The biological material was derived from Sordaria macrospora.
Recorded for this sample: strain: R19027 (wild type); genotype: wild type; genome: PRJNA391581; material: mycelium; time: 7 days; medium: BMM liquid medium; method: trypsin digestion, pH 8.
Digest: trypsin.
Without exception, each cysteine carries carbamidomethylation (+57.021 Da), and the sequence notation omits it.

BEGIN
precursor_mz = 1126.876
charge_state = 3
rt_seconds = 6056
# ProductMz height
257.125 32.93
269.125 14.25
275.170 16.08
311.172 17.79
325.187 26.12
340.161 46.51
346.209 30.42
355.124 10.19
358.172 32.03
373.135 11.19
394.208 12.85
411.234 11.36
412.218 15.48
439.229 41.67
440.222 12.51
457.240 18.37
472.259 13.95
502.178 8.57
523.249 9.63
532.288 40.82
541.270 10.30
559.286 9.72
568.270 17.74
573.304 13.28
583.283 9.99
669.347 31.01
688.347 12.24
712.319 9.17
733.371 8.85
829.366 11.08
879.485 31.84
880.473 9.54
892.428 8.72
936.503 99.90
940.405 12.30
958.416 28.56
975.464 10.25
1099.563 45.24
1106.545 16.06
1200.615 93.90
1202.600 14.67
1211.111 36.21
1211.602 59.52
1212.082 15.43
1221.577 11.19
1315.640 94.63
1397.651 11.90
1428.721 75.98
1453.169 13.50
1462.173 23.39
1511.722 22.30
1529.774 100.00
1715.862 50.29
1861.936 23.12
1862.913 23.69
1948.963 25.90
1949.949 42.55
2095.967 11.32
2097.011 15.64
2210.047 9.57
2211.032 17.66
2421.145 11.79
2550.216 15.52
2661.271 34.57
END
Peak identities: 275.170 -> y3; 346.209 -> y4; 532.288 -> y5; 669.347 -> y6; 879.485 -> y8; 936.503 -> y9; 1099.563 -> y10; 1200.615 -> y11; 1315.640 -> y12; 1428.721 -> y13; 1529.774 -> y14; 1715.862 -> y15; 1862.913 -> y16; 1949.949 -> y17; 2097.011 -> y18; 2211.032 -> y19; 1211.111 -> y21^2+; 2550.216 -> y22; 257.125 -> b3; 358.172 -> b4; 457.240 -> b5; 829.366 -> b8; 958.416 -> b9; 1202.600 -> y21-17^2+; 2661.271 -> y23-17; 1453.169 -> y25-17^2+; 340.161 -> b4-18; 439.229 -> b5-18; 568.270 -> b6-18; 940.405 -> b9-18; 325.187 -> int PIN; 355.124 -> int EDQ-18; 373.135 -> int EDQ; 502.178 -> int EDQE; 559.286 -> int PINFS
Best candidate: AGQTVEDQEPINFSFWTLDTYGPLHWAAGK
Assignment confidence: confident, 99%
Modified residues: none
Formula: C156H220N38O47
Calculated mass: 3377.5993 Da
Explained intensity: 74%
From protein: Beta-glucosidase cel3A (SMACR_04515, A0A8S8ZR20)
Protein positions: 358-387
Organism: Sordaria macrospora
Residues the ladder does not order: A1-Q3, E6-Q8, P10-I11, P23-L24, A28-K30